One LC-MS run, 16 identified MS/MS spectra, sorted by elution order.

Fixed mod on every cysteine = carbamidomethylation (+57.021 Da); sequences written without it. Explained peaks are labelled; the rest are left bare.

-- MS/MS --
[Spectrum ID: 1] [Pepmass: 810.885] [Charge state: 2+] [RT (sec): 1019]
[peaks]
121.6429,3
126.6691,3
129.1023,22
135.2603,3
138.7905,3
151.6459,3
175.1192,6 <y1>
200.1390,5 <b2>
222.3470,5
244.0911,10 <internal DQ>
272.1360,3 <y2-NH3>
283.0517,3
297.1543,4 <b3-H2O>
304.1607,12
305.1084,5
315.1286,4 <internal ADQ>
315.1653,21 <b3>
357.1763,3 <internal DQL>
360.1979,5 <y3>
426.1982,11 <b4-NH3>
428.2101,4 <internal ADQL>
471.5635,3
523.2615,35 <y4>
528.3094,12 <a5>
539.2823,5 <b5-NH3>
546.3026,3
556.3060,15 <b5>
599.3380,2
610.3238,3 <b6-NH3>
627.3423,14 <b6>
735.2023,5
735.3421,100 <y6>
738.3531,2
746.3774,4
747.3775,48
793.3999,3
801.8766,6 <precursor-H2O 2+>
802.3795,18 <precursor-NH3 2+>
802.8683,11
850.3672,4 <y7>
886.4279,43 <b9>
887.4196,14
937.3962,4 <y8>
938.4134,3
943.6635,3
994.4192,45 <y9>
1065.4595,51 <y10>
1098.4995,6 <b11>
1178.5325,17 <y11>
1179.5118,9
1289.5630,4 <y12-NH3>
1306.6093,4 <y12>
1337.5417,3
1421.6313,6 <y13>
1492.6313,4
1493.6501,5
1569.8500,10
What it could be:
  KADQLAGSDPDYANR (confident)

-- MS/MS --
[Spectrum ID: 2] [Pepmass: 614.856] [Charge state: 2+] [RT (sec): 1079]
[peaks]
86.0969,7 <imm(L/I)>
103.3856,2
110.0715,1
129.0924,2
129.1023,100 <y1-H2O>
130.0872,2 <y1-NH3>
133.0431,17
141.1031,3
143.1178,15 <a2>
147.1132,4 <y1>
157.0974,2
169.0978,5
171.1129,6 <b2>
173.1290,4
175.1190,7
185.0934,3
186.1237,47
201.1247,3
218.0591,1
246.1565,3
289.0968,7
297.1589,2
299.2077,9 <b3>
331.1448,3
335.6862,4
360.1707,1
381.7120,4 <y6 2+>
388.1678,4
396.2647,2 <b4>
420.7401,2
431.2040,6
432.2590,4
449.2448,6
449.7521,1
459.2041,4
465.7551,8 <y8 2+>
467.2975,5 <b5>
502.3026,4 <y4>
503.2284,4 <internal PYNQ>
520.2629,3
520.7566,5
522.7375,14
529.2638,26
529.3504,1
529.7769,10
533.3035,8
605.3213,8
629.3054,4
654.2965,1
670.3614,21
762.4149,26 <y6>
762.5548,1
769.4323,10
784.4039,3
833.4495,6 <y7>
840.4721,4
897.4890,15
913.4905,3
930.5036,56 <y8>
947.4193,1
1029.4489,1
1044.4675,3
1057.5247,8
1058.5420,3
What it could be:
  LGKPAPYNQIK (confident)
Probable co-eluting peptide: GLCGAVHTSVAR, charge 2, m/z 614.32; its peaks: 175.1190 [y1]; 246.1565 [y2]; 331.1448 [b3]; 388.1678 [b4]; 432.2590 [y4]; 459.2041 [b5]; 533.3035 [y5]; 670.3614 [y6]; 769.4323 [y7]; 840.4721 [y8]; 897.4890 [y9]; 1057.5247 [y10]

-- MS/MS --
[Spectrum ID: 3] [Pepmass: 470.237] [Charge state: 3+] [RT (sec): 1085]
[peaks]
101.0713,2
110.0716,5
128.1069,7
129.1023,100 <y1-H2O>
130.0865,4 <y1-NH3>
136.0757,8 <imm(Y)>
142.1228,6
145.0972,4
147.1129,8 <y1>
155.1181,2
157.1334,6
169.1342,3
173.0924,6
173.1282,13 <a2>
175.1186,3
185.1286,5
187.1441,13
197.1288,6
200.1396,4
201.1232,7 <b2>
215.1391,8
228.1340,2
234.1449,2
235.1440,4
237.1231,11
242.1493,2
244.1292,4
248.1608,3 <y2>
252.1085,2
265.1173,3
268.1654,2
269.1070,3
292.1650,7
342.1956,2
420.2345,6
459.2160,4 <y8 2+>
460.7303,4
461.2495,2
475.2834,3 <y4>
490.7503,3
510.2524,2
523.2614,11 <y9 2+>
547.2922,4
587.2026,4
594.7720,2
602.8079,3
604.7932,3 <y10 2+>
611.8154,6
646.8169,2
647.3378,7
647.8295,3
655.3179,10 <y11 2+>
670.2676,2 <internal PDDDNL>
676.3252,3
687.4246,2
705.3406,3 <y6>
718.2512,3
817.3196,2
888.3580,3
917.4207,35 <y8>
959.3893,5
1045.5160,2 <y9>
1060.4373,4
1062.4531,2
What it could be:
  VTYKPDDDNLTK (confident)

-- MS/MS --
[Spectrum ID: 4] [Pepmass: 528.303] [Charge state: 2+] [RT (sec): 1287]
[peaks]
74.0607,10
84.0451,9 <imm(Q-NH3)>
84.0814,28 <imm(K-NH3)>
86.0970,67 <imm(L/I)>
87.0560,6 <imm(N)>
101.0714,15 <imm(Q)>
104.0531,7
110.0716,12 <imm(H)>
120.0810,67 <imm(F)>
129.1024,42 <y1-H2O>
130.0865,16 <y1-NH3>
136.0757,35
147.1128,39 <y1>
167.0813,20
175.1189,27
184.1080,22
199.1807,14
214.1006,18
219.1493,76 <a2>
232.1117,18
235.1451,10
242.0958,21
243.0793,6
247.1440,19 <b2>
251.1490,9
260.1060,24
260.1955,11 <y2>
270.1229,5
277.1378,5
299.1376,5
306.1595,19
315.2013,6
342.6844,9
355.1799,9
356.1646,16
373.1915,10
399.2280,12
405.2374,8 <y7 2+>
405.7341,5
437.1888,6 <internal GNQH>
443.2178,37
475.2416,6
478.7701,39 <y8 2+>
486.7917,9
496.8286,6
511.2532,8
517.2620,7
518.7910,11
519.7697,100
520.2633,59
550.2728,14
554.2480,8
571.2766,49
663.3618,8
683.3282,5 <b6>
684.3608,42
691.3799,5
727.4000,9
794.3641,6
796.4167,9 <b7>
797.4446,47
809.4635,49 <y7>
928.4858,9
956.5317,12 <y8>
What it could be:
  VFGNQHILK (confident)
Probable co-eluting peptide: QMLLQHMR, charge 2, m/z 528.78; its peaks: 175.1189 [y1]; 260.1060 [b2]; 306.1595 [y2]; 373.1915 [b3]; 443.2178 [y3]; 571.2766 [y4]; 684.3608 [y5]; 797.4446 [y6]; 928.4858 [y7]

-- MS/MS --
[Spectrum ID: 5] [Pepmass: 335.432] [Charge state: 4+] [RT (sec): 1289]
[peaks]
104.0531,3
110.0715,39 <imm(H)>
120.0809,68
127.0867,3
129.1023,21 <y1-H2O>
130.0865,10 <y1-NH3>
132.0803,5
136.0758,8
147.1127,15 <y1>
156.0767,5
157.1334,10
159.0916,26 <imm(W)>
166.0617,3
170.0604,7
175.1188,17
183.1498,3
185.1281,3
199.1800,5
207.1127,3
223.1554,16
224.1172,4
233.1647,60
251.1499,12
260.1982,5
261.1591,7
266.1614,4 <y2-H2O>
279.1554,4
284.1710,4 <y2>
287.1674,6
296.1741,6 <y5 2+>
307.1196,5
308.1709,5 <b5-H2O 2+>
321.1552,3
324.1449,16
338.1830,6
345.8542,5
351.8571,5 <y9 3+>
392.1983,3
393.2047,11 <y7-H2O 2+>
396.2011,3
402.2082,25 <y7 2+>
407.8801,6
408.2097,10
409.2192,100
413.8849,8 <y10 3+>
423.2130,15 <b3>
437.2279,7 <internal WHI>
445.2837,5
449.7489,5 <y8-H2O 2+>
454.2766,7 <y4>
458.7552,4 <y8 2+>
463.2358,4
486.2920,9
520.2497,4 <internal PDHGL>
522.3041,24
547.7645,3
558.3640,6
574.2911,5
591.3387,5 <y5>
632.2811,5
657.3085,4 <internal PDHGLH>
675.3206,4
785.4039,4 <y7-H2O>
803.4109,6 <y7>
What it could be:
  VWHIPDHGLHK (confident)

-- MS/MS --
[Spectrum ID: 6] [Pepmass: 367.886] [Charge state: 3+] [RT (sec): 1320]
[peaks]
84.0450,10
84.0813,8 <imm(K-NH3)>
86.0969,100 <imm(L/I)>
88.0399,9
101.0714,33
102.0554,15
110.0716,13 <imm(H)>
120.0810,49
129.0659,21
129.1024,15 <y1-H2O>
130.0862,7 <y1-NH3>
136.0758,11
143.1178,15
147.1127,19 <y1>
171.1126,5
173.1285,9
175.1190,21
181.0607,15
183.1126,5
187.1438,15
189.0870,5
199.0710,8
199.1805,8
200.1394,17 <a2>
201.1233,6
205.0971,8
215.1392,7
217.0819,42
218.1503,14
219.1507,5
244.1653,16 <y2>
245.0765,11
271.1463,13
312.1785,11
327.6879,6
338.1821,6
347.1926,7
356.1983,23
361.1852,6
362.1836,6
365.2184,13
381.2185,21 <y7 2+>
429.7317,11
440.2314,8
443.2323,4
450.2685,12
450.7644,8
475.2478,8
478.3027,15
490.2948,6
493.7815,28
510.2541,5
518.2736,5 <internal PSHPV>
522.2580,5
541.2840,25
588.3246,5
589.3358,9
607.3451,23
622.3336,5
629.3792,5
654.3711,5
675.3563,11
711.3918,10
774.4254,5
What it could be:
  NLLPSHPVPK (probable)

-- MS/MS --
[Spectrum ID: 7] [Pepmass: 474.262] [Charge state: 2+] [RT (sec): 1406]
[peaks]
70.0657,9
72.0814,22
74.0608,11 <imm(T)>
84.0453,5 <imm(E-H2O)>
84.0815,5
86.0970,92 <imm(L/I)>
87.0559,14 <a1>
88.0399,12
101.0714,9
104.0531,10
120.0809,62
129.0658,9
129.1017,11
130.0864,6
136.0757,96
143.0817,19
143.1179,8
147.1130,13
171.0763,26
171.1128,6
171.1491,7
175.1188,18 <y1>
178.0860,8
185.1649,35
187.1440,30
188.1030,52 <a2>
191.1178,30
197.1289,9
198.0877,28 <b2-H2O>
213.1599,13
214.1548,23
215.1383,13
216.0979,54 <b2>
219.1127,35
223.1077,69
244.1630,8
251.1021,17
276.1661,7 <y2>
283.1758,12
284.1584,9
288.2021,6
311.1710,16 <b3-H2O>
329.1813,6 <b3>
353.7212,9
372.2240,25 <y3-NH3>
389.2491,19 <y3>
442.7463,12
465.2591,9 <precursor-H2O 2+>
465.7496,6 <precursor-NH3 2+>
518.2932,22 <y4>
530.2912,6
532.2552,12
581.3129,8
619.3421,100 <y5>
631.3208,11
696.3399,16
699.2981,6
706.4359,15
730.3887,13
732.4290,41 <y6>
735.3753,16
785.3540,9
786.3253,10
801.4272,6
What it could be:
  NTITELTR (confident)

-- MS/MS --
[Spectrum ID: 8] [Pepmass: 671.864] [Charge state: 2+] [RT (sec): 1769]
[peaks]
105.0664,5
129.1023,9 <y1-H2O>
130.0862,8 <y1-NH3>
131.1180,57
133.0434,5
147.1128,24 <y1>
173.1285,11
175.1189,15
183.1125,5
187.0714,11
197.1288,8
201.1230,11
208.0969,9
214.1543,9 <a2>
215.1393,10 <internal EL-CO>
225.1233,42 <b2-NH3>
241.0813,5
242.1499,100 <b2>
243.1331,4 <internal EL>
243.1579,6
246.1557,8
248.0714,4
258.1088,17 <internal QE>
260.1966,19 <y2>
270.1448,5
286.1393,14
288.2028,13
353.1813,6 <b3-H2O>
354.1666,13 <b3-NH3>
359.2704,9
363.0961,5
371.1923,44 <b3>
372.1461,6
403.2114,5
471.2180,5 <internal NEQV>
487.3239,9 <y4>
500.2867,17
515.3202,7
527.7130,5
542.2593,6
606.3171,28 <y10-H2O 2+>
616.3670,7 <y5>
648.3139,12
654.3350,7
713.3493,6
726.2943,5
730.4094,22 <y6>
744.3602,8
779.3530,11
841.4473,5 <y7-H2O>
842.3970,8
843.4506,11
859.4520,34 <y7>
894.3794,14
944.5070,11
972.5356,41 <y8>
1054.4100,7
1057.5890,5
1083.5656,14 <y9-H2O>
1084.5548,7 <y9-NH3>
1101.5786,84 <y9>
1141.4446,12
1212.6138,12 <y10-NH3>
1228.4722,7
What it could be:
  LQELENEQVIK (confident)

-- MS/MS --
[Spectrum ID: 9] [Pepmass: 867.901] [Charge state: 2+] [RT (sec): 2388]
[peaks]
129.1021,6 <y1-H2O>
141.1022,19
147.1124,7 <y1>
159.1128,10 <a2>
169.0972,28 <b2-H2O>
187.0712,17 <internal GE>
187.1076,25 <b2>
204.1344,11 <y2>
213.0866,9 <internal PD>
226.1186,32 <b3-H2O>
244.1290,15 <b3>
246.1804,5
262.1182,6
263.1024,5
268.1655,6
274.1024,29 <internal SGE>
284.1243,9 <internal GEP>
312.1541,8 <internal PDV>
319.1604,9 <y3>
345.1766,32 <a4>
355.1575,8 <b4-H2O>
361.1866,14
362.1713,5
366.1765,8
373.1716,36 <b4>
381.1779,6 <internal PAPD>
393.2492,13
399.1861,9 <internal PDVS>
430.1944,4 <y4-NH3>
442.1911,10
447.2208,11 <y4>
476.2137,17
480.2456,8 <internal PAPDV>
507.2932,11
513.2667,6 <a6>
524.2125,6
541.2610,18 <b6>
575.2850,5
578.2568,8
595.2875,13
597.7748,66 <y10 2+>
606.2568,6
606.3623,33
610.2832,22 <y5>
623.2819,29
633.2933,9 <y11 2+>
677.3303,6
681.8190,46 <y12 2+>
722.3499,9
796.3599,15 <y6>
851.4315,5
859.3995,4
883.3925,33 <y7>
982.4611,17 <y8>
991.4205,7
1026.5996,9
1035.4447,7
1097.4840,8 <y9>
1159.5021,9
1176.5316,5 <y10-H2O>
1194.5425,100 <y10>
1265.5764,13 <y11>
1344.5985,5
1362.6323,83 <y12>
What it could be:
  VSGEPAPDVSWYQDGK (confident)

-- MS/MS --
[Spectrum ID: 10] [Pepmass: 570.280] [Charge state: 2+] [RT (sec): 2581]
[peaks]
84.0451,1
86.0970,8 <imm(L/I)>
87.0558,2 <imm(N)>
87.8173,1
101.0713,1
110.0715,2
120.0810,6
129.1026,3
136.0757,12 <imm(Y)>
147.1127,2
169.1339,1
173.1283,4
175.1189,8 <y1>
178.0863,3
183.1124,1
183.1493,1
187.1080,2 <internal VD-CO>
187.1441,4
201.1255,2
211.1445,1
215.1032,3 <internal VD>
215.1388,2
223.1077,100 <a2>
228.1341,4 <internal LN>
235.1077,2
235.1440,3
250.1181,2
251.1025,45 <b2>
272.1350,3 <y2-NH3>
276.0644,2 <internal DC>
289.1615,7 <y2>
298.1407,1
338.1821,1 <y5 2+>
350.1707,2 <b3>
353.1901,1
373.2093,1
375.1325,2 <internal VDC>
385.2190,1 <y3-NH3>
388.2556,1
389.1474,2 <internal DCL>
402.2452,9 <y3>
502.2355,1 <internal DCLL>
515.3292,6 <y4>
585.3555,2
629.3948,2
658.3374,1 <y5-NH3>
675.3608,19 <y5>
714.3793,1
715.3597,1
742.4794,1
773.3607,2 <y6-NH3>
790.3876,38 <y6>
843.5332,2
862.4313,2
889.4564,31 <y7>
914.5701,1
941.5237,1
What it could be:
  SYVDCLLNR (confident)

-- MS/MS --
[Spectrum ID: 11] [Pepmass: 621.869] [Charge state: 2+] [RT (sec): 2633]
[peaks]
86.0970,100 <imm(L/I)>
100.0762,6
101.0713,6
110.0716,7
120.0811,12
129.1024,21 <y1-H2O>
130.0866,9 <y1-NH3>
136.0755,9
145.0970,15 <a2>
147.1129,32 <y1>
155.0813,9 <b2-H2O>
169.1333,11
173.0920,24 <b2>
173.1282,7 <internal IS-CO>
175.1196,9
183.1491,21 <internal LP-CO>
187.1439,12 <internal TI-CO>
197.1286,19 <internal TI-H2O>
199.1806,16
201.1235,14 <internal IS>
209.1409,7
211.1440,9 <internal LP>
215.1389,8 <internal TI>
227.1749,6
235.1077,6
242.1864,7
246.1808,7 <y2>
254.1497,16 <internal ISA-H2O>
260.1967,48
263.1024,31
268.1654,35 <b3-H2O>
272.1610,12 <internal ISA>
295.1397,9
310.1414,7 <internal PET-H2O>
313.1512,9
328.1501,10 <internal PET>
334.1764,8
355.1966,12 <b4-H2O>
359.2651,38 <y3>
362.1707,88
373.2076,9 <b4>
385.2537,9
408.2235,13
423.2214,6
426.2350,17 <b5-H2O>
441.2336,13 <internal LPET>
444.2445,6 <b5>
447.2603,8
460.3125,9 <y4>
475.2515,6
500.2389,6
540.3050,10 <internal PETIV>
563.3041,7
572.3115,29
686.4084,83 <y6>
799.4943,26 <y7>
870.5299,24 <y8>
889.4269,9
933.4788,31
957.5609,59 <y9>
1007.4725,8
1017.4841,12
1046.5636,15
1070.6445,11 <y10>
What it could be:
  ATISALPETIVK (confident)

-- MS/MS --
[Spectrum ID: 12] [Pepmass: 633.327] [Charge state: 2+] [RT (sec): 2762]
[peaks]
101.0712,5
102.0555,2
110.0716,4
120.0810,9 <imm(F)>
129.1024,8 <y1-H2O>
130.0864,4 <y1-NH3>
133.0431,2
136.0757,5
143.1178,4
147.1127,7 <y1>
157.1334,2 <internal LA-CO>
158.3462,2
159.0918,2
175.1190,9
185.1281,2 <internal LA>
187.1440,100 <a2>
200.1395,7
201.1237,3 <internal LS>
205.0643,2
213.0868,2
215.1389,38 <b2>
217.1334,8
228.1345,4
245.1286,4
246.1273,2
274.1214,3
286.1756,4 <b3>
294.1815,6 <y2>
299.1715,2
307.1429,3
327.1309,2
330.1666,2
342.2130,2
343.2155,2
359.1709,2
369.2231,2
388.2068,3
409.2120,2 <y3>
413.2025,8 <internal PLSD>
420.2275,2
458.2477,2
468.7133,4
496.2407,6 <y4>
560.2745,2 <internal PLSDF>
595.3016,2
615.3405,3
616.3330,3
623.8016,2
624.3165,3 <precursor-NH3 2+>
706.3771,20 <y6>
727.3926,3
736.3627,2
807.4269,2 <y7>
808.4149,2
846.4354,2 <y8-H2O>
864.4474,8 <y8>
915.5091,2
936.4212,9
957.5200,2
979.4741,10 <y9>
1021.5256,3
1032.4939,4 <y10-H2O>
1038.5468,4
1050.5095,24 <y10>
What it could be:
  TLADGTPLSDFK at M+1 (probable)

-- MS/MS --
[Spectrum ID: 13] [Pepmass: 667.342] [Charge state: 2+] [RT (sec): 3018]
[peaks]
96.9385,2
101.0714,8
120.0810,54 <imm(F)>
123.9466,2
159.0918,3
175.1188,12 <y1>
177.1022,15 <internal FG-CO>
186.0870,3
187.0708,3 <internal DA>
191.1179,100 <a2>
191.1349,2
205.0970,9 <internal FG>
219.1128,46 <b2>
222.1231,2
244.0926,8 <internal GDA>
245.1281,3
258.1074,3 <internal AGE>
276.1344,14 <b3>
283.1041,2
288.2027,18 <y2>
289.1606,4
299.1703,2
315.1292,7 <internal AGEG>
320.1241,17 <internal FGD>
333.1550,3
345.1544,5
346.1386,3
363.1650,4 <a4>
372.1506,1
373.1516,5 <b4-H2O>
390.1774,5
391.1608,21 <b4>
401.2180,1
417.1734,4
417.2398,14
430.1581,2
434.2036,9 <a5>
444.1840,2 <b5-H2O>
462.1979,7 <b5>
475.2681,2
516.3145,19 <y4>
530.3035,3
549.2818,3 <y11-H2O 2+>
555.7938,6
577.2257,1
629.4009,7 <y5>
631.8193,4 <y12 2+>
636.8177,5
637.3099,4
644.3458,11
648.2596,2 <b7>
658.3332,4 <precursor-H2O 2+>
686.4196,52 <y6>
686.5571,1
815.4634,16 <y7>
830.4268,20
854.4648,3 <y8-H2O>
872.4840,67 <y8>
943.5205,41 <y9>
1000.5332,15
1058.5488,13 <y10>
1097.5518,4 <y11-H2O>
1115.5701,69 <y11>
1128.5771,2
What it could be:
  AFGDAGEGLVELR (confident)

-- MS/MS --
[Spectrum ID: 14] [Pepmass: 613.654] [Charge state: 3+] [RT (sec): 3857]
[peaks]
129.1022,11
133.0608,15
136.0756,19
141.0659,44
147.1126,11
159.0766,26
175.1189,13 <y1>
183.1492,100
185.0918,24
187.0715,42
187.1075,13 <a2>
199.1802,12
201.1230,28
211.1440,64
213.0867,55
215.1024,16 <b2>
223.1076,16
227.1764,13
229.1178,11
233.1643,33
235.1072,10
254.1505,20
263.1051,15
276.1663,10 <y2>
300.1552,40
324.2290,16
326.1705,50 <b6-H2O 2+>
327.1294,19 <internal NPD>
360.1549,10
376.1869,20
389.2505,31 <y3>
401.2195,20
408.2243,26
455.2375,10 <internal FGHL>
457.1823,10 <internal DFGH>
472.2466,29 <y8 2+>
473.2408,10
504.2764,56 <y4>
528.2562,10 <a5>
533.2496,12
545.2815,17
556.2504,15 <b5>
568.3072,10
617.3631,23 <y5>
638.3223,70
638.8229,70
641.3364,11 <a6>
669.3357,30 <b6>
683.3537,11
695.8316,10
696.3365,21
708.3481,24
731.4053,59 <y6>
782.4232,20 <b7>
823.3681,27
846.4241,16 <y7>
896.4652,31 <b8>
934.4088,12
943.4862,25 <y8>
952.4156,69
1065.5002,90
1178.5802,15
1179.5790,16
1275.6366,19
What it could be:
  VDFGHLINPDNLDITR (confident)

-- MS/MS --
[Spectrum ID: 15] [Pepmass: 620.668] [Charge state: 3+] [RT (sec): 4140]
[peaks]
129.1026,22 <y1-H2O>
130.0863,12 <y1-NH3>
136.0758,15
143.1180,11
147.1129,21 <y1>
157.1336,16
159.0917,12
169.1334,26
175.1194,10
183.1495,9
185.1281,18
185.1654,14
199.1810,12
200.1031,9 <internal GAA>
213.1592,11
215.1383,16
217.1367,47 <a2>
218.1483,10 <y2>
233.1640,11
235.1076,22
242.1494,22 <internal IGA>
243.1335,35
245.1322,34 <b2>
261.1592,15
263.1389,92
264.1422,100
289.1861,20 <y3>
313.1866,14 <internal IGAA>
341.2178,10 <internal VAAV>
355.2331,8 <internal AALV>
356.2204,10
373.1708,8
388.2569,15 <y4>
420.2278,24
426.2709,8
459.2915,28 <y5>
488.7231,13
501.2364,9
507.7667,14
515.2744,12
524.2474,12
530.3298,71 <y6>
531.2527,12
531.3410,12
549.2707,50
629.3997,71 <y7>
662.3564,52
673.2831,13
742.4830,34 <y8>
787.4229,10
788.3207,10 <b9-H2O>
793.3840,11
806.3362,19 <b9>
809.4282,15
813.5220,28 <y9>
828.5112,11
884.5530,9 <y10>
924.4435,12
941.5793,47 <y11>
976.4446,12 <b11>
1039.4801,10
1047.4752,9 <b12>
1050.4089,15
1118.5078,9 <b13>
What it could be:
  IMASSDGSGIGAALVAAVAAK (confident)

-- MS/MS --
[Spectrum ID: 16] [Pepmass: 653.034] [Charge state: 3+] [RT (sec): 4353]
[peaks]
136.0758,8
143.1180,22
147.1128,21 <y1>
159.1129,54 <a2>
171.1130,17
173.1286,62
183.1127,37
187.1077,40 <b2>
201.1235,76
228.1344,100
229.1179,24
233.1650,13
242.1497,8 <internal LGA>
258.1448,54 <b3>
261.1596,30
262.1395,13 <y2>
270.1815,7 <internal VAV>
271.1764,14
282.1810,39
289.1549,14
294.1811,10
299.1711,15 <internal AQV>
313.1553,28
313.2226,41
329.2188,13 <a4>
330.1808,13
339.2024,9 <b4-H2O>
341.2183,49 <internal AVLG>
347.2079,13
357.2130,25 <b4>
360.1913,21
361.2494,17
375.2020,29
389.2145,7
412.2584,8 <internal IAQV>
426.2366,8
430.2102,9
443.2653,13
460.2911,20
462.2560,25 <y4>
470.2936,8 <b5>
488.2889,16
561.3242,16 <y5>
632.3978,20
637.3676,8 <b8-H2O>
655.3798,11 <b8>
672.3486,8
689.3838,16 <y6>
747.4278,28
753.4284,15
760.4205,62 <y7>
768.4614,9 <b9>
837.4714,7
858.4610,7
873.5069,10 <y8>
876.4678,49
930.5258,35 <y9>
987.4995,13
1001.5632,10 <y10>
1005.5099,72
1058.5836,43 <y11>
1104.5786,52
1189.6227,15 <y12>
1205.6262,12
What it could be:
  SVAVLGAGLMGAGIAQVTVDK (confident)

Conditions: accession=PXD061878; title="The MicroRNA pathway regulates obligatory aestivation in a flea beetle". Sampled organism(s): Psylliodes chrysocephalus. Proteins were cut into peptides with trypsin. The instrument in this experiment was Q Exactive; ions were fragmented by HCD.